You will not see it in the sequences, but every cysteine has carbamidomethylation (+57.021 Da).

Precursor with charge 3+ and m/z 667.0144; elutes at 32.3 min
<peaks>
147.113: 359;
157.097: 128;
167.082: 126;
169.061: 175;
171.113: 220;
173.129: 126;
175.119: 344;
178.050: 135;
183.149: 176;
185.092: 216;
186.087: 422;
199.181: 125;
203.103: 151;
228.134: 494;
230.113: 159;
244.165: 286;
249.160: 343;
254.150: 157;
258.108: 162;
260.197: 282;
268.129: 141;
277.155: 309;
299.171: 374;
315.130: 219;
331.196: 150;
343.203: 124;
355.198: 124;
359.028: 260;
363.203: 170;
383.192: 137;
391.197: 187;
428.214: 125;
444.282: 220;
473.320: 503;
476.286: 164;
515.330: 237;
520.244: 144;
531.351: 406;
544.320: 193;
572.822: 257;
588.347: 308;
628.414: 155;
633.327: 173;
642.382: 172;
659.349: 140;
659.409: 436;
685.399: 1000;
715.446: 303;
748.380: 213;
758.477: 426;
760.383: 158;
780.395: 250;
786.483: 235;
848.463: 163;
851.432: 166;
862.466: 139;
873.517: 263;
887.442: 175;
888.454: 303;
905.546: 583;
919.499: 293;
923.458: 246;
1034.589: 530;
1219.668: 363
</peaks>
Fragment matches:
| m/z | ion |
|---|---|
| 147.113 | y1 |
| 244.165 | y2 |
| 355.198 | y3-H2O |
| 520.244 | y4 |
| 633.327 | y5 |
| 780.395 | y6 |
| 851.432 | y7 |
| 862.466 | b8 |
Leading candidate: KFTGEVSLTGQAFIM(ox)EPK
How sure: 0.90
Could also be: none in contention
Modifications: oxidation on M15; Formula: C90H143N21O28S; Error: +4.1 ppm; Intensity explained: 10%; Cleavages seen: 7 of 17; Source protein: Elongation factor Ts (tsf, B6EK56); Position in protein: 221-238

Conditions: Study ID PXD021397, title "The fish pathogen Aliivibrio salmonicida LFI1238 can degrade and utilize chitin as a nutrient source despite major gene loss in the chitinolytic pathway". Biological source: Aliivibrio salmonicida LFI1238. The sample: strain: LFI1238; medium: minimal medium with 1% beta-chitin as sole carbon source; time: mid-exponential phase. Digestion was done with trypsin. Recorded with HCD fragmentation (instrument: Q Exactive).